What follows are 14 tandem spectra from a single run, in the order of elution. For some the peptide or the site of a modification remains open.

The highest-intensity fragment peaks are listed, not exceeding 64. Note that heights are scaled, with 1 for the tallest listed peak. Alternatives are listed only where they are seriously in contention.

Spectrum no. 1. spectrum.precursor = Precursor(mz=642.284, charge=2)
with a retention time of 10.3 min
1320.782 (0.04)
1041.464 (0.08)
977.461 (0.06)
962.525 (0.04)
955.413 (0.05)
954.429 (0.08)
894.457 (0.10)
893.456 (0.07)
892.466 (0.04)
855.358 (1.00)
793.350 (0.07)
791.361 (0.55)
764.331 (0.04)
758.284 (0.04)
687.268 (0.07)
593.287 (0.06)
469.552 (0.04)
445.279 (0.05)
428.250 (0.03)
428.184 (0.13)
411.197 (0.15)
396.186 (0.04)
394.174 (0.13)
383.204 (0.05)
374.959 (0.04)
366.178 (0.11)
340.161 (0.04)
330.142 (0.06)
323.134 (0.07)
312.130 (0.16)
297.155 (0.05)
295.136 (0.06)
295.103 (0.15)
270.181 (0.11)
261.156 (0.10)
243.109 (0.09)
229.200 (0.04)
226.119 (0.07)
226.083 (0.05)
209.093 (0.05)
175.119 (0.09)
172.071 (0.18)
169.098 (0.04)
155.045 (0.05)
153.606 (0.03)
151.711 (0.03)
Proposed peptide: GNASVPAM(+15.99)EM(+31.99)TK
Reliability: 0.85
Modified residues: oxidation on M8 and dioxidation on M10; Theoretical neutral mass: 1282.5533 Da; Intensity explained: 59%
Peak annotations:
| m/z | ion |
|---|---|
| 855.36 | y7 |
| 791.36 | y7-CH4SO |
| 172.07 | b2 |
| 312.13 | b4-H2O |
| 411.20 | y3 |
| 428.18 | y7 2+ |
| 243.11 | b3 |
| 1041.46 | y9 |
| 954.43 | y8 |
| 687.27 | y5 |
| 330.14 | b4 |
| 977.46 | y9-CH4SO |
| 155.05 | b2-NH3 |
| 226.08 | b3-NH3 |
| 396.19 | y7-CH4SO 2+ |
| 169.10 | int(PA) |

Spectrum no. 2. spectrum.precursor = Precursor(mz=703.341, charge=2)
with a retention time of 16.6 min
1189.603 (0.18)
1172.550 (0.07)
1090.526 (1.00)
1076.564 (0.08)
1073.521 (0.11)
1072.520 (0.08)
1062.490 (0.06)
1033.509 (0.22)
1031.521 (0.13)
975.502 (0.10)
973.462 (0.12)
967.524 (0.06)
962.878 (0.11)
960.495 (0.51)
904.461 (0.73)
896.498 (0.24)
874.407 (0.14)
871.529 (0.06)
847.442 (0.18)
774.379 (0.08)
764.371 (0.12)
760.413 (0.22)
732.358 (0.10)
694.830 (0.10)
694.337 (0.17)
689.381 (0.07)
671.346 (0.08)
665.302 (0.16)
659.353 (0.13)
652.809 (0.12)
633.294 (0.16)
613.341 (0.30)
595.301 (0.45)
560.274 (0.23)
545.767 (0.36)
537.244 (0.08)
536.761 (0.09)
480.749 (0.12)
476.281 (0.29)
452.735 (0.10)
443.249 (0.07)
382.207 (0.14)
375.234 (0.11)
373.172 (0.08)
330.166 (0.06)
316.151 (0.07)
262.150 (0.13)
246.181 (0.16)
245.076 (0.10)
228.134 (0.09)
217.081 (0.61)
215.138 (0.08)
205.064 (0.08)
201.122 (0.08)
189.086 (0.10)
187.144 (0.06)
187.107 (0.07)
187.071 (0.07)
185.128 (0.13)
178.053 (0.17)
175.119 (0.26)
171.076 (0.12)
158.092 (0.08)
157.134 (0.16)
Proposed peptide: TDVGEGSFHTISR
Reliability: 0.75
Peak annotations:
| m/z | ion |
|---|---|
| 1090.53 | y10 |
| 904.46 | y8 |
| 217.08 | b2 |
| 595.30 | y11 2+ |
| 545.77 | y10 2+ |
| 613.34 | y5 |
| 476.28 | y4 |
| 175.12 | y1 |
| 760.41 | y6 |
| 1033.51 | y9 |
| 847.44 | y7 |
| 1189.60 | y11 |
| 694.34 | parent-H2O 2+ |
| 262.15 | y2 |
| 652.81 | y12 2+ |
| 375.23 | y3 |
| 189.09 | a2 |
| 452.74 | y8 2+ |
| 694.83 | parent-NH3 2+ |
| 536.76 | y10-H2O 2+ |
| 215.14 | int(TI) |
| 1072.52 | y10-H2O |
| 373.17 | b4 |
| 201.12 | int(IS) |
| 158.09 | y1-NH3 |
| 187.07 | int(GE) |
| 316.15 | b3 |
| 187.14 | int(TI-CO) |

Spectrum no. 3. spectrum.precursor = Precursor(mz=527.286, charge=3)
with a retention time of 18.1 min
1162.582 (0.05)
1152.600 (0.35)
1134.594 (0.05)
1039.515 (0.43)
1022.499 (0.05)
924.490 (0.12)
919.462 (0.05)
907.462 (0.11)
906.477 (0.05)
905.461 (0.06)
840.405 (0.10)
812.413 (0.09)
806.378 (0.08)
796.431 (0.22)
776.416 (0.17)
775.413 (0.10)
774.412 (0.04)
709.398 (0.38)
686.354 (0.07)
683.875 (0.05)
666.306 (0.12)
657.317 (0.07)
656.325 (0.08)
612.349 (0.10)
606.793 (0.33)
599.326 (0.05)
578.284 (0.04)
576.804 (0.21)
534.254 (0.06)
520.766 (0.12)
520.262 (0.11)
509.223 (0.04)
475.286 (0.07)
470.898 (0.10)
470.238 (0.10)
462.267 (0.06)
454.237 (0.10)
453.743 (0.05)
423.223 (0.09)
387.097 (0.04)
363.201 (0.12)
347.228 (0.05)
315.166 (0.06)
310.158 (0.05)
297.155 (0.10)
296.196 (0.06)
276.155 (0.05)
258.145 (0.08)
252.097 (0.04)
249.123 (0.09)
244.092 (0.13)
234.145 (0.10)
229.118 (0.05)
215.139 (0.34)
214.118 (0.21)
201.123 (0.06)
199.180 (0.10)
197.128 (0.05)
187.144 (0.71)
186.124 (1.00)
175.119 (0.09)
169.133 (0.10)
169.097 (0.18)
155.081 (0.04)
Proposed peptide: unidentified

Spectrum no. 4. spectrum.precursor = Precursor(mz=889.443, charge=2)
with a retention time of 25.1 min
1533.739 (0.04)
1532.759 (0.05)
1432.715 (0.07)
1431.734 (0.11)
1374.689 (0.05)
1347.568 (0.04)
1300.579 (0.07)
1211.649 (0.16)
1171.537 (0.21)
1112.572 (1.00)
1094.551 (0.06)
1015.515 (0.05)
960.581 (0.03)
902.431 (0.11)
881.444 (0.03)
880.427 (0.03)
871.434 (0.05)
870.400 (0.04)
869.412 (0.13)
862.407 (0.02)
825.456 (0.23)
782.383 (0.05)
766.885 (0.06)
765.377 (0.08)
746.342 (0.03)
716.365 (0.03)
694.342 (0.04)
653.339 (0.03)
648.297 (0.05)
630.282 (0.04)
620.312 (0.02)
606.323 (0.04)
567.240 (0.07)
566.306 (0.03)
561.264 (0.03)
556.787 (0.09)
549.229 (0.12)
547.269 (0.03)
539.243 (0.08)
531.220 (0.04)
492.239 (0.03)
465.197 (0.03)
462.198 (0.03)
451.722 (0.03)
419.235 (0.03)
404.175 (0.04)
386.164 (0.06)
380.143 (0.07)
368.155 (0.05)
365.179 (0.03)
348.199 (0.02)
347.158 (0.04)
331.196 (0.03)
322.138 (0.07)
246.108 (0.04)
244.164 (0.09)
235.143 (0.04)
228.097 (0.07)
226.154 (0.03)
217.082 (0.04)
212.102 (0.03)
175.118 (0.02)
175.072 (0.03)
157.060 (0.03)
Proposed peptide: SSATGYVPIHAFSESPK
Reliability: 0.75
Peak annotations:
| m/z | ion |
|---|---|
| 1112.57 | y10 |
| 1211.65 | y11 |
| 549.23 | b6-H2O |
| 902.43 | y8 |
| 1431.73 | y13 |
| 244.16 | y2 |
| 556.79 | y10 2+ |
| 539.24 | a6 |
| 765.38 | y7 |
| 322.14 | int(TGY) |
| 567.24 | b6 |
| 228.10 | b3-H2O |
| 766.89 | y14 2+ |
| 1094.55 | y10-H2O |
| 386.16 | b5-H2O |
| 1374.69 | y12 |
| 648.30 | b7-H2O |
| 1015.52 | y9 |
| 1532.76 | y14 |
| 694.34 | y6 |
| 246.11 | b3 |
| 606.32 | y11 2+ |
| 404.18 | b5 |
| 347.16 | b4 |
| 217.08 | int(SE) |
| 547.27 | y5 |
| 331.20 | y3 |
| 451.72 | y8 2+ |
| 175.07 | b2 |
| 566.31 | int(PIHAF) |
| 716.37 | y13 2+ |
| 653.34 | int(PIHAFS) |
| 880.43 | parent-H2O 2+ |
| 157.06 | b2-H2O |
| 226.15 | y2-H2O |
| 348.20 | int(PIH) |

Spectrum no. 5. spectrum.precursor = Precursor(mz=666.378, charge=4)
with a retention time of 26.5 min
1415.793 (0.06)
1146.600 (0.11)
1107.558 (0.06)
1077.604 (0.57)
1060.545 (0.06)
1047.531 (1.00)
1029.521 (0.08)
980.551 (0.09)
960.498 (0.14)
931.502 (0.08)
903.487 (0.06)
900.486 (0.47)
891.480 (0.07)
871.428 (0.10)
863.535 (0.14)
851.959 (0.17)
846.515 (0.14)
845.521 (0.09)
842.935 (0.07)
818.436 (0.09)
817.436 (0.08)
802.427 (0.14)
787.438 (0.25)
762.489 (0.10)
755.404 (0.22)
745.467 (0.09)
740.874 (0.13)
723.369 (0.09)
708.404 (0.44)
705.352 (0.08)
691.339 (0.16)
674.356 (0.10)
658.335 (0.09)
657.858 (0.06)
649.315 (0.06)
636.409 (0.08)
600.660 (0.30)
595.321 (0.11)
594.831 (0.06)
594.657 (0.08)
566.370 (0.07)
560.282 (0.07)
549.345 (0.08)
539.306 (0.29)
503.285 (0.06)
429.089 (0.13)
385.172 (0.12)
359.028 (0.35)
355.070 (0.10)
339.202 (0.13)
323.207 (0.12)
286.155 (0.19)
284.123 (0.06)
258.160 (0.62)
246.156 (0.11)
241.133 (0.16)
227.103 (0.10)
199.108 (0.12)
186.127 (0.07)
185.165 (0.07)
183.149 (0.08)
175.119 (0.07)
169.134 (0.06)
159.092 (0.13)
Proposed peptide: unidentified

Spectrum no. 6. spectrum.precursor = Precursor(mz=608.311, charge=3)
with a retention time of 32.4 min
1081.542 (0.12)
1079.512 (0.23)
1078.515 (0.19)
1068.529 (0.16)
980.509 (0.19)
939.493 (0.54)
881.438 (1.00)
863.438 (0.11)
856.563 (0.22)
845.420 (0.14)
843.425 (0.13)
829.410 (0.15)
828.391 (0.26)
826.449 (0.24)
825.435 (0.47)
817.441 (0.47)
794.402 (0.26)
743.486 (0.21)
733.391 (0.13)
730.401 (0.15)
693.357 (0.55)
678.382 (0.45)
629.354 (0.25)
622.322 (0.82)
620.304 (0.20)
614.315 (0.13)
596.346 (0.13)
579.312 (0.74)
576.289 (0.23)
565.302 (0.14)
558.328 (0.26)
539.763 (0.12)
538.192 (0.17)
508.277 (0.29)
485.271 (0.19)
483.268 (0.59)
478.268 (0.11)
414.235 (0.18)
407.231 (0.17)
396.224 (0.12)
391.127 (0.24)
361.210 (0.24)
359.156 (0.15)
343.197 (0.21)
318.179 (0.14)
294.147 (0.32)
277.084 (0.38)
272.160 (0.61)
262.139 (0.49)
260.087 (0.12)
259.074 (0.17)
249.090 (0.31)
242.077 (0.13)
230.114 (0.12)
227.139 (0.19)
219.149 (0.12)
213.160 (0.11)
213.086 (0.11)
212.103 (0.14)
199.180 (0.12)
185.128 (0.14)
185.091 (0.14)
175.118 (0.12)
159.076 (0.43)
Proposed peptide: SALAAAEQTVSTAGSAIM(+15.99)K
Reliability: 0.75
Peak annotations:
| m/z | ion |
|---|---|
| 881.44 | y9 |
| 622.32 | y6 |
| 272.16 | b3 |
| 693.36 | y7 |
| 817.44 | y9-CH4SO |
| 159.08 | b2 |
| 294.15 | y2 |
| 794.40 | y8 |
| 343.20 | b4 |
| 980.51 | y10 |
| 485.27 | b6 |
| 414.24 | b5 |
| 407.23 | y3 |
| 359.16 | int(EQT) |
| 565.30 | y5 |
| 212.10 | int(TAG-H2O) |
| 843.43 | b9 |
| 614.32 | b7 |
| 396.22 | b5-H2O |
| 1081.54 | y11 |
| 230.11 | int(TAG) |
| 478.27 | y4 |

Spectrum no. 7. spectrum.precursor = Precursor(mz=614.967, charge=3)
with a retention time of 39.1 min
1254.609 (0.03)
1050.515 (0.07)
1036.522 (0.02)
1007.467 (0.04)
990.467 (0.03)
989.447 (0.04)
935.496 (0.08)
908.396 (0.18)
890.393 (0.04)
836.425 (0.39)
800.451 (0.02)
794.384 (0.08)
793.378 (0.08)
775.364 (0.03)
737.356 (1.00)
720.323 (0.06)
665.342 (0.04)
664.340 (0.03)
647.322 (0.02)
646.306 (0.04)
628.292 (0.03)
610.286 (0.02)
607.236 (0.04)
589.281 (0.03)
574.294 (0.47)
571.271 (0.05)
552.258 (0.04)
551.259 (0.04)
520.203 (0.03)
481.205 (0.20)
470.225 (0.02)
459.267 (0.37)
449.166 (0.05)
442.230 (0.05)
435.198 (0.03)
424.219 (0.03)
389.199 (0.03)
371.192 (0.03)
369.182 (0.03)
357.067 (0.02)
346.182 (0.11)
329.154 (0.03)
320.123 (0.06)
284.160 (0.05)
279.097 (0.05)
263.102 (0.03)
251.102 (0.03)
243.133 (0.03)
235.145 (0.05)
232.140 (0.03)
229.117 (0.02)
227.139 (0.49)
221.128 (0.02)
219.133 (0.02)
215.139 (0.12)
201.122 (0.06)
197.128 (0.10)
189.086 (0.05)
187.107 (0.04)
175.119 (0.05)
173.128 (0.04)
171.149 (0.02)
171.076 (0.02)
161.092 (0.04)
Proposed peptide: none found

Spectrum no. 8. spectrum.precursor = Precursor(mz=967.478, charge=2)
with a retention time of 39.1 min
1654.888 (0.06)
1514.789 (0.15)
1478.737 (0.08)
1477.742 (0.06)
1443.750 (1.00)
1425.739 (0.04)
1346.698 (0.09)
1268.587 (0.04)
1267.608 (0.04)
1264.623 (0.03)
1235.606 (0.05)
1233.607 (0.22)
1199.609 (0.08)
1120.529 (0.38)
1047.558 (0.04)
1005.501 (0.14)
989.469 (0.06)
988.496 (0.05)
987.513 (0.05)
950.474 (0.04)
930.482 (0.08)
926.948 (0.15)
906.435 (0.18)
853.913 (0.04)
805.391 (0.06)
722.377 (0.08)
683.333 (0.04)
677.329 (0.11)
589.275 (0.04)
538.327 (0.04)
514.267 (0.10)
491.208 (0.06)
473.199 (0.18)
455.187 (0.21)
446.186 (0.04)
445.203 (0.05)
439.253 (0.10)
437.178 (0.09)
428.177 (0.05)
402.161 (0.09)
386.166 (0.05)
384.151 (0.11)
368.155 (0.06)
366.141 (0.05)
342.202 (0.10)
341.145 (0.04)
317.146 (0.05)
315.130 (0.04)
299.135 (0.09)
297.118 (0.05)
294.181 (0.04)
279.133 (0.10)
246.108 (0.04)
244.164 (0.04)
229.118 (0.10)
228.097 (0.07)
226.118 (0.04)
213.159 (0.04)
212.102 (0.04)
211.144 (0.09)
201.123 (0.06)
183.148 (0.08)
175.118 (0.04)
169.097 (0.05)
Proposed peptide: SSN(+0.98)GAAPLIDVTQYGYFK with an M+2 precursor
Reliability: 0.90
Modified residues: deamidation on N3; Theoretical neutral mass: 1930.9313 Da; Intensity explained: 54%
Peak annotations:
| m/z | ion |
|---|---|
| 1443.75 | y12 |
| 1120.53 | y9 |
| 1233.61 | y10 |
| 906.44 | y7 |
| 1514.79 | y13 |
| 1005.50 | y8 |
| 677.33 | y5 |
| 342.20 | int(LID) |
| 229.12 | int(ID) |
| 514.27 | y4 |
| 439.25 | int(PLID) |
| 1346.70 | y11 |
| 211.14 | int(PL) |
| 722.38 | y12 2+ |
| 183.15 | int(PL-CO) |
| 201.12 | int(VT) |
| 805.39 | y6 |
| 169.10 | int(AP) |
| 294.18 | y2 |
| 538.33 | int(PLIDV) |
| 315.13 | int(N(+0.98)GAA) |
| 1425.74 | y12-H2O |

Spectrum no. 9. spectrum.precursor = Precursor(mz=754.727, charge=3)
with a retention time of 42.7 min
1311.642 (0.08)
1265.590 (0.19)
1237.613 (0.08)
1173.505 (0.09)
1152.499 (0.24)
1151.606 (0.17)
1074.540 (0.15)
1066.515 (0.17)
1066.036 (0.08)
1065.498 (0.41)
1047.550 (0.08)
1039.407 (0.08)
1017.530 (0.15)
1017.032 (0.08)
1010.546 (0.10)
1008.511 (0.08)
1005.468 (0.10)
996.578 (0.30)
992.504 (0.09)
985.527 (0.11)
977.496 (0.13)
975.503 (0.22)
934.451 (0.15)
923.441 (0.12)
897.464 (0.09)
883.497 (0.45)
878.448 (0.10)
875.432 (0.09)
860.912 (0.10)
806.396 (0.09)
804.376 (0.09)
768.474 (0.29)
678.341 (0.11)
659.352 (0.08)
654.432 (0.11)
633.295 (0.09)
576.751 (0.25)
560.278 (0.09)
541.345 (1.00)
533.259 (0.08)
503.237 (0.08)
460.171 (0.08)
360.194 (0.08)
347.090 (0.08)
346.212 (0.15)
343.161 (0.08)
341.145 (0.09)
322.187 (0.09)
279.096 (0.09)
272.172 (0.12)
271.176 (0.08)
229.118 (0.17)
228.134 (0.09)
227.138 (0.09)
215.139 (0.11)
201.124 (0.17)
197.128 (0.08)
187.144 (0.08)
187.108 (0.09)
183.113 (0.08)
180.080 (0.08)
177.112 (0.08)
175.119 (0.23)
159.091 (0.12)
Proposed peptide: IDDEYRVNM(+15.99)ILDNLPVAVR with an M+1 precursor
Reliability: 0.99
Modified residues: oxidation on M9; Theoretical neutral mass: 2260.1522 Da; Intensity explained: 52%
Peak annotations:
| m/z | ion |
|---|---|
| 541.35 | y5 |
| 883.50 | y8 |
| 996.58 | y9 |
| 768.47 | y7 |
| 576.75 | b9 2+ |
| 1152.50 | b9 |
| 175.12 | y1 |
| 1265.59 | b10 |
| 201.12 | a2 |
| 229.12 | b2 |
| 1017.53 | y17 2+ iso1 |
| 1074.54 | y18 2+ |
| 654.43 | y6 |
| 1005.47 | b8 |
| 860.91 | b14 2+ |
| 228.13 | int(NL) |
| 633.30 | b10 2+ |
| 804.38 | b13 2+ |
| 503.24 | b8 2+ |
| 1017.03 | y17 2+ |
| 197.13 | int(PV) |
| 271.18 | y5 2+ |
| 343.16 | int(LDN) |
| 1008.51 | y17-NH3 2+ |
| 1066.04 | y18-NH3 2+ |

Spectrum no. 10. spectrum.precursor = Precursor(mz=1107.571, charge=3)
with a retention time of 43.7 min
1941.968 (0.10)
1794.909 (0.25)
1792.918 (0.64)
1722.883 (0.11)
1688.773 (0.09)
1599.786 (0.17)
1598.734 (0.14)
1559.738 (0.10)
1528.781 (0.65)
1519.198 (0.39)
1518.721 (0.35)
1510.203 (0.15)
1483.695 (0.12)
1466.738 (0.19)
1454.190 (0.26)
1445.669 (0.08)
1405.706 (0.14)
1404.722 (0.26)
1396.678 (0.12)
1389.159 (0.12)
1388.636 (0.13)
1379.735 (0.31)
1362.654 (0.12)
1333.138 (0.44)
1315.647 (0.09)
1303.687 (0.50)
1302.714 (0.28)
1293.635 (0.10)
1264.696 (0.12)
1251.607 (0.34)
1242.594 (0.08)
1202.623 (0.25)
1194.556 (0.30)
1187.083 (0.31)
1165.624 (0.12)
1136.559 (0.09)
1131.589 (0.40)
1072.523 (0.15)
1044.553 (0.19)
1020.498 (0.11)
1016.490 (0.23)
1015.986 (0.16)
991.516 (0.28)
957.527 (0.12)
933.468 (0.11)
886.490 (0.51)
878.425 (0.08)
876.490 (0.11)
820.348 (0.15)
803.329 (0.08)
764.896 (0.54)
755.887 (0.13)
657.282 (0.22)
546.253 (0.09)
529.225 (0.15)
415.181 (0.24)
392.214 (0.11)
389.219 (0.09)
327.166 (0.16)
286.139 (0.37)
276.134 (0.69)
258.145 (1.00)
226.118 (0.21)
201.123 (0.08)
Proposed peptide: no reliable match

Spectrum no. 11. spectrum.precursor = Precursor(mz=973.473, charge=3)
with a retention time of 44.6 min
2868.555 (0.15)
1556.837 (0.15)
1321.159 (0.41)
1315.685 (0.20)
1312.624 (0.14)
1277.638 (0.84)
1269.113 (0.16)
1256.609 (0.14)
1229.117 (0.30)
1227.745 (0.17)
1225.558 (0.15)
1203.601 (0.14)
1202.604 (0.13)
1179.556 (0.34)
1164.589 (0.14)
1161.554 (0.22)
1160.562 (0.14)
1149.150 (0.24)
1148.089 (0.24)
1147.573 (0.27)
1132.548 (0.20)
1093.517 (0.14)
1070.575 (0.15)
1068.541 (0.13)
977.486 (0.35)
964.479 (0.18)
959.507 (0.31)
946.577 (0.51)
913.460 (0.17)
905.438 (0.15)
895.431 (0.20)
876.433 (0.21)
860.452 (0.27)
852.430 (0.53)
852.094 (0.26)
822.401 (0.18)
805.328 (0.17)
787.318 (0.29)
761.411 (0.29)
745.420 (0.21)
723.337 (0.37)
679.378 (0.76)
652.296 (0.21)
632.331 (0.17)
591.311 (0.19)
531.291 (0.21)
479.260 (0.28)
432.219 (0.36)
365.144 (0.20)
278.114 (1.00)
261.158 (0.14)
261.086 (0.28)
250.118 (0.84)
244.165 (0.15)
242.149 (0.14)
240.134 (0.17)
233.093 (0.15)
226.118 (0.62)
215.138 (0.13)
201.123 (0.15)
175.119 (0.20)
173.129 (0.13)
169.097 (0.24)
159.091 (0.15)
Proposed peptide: unknown

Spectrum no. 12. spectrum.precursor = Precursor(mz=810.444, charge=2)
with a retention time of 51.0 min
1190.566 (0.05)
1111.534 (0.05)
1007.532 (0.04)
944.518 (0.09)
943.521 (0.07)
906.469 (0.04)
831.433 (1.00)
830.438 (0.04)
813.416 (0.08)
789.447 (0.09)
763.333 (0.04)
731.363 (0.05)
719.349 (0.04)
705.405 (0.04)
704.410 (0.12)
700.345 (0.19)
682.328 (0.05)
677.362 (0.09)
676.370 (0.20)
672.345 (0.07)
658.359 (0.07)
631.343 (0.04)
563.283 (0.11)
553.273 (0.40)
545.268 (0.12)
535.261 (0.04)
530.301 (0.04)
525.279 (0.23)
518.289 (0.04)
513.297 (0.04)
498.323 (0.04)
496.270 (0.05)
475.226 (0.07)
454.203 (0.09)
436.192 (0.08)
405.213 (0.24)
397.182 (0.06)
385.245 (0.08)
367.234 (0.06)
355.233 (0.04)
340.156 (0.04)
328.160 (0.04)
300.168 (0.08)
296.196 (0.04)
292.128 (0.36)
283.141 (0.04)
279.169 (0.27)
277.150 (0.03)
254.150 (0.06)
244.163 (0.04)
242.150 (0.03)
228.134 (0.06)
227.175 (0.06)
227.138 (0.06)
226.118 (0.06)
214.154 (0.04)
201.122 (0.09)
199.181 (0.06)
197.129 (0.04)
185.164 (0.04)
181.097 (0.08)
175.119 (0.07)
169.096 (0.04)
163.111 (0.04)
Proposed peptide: YQIISAIPGAGGGGVFL
Reliability: 0.90
Modified residues: none; Theoretical neutral mass: 1618.8719 Da; Intensity explained: 50%
Peak annotations:
| m/z | ion |
|---|---|
| 831.43 | y10 |
| 292.13 | b2 |
| 279.17 | y2 |
| 405.21 | b3 |
| 676.37 | b6 |
| 677.36 | y8 |
| 944.52 | y11 |
| 789.45 | b7 |
| 201.12 | int(IS) |
| 385.25 | int(IISA) |
| 943.52 | b9 |
| 658.36 | b6-H2O |
| 199.18 | int(II-CO) |
| 227.18 | int(II) |
| 397.18 | int(PGAGGG) |
| 226.12 | int(PGA) |
| 355.23 | int(QII) |
| 214.15 | int(QI-CO) |
| 283.14 | int(PGAG) |
| 242.15 | int(QI) |

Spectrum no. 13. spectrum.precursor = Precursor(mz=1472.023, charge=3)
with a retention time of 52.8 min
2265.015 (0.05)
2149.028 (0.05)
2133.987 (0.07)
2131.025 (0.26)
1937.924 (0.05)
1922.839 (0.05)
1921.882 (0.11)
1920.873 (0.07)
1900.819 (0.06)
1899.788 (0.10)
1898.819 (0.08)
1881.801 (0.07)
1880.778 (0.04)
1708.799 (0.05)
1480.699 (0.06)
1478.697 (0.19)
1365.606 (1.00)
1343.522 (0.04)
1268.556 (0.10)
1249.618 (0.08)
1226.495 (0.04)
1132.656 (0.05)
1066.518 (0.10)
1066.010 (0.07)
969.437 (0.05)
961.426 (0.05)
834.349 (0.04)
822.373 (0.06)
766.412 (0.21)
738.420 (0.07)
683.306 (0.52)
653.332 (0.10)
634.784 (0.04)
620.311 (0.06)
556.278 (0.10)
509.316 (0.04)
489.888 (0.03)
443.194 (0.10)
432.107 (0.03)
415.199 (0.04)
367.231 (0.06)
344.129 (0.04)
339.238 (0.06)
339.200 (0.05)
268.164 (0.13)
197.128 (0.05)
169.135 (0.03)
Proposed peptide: NLQLTDWHMEPSRMTLYRFGNTSSSSLWYELAYSEAK with an M+2 precursor
Reliability: 0.25
Close rivals: NLQLTDWHMEPSRMTLYRFGN(+0.98)TSSSSLWYELAYSEAK with an M+1 precursor - 0.15
Either deamidation, or the instrument picked a heavier isotope.
Peak annotations under the best match:
| m/z | ion |
|---|---|
| 1365.61 | b11 |
| 683.31 | b11 2+ |
| 1921.88 | y32 2+ |
| 1268.56 | b10 |
| 1480.70 | y25 2+ |
| 634.78 | b10 2+ |

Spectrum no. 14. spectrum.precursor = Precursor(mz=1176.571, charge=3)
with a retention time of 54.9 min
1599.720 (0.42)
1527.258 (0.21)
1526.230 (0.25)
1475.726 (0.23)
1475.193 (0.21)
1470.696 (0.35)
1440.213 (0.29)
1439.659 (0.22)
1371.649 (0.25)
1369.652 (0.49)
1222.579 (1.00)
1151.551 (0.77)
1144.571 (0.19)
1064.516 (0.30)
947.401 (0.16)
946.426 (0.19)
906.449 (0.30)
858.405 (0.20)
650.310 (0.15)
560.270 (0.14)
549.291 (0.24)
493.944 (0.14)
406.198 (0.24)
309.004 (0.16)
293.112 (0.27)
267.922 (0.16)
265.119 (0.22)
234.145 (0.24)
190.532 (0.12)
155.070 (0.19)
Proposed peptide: EYLATAAENSPEPVKDIVETFASSADELSDISK with an M+1 precursor
Reliability: 0.65
Close rivals: EYLATAAEN(+0.98)SPEPVKDIVETFASSADELSDISK - 0.20
Either deamidation, or the instrument picked a heavier isotope.
Peak annotations under the best match:
| m/z | ion |
|---|---|
| 1222.58 | y12 |
| 1151.55 | y11 |
| 1369.65 | y13 |
| 1599.72 | y15 |
| 1470.70 | y14 |
| 1064.52 | y10 |
| 906.45 | y8 |
| 293.11 | b2 |
| 406.20 | b3 |
| 234.15 | y2 |
| 549.29 | y5 |
| 265.12 | a2 |
| 1475.19 | y28 2+ |
| 858.41 | b16 2+ |
| 946.43 | b9-NH3 |
| 1144.57 | b21-NH3 2+ |
| 560.27 | b5-H2O |

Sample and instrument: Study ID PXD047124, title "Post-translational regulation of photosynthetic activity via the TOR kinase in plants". Sample source (organism): Nicotiana benthamiana. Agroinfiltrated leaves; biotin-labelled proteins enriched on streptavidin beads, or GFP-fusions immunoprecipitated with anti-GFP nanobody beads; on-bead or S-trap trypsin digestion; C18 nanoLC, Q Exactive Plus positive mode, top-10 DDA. Conditions of this sample: material: leaf; treatment: biotin labelling; extract: streptavidin enrichment of biotinylated proteins. Proteins were proteolysed with trypsin. How were the ions fragmented? By HCD.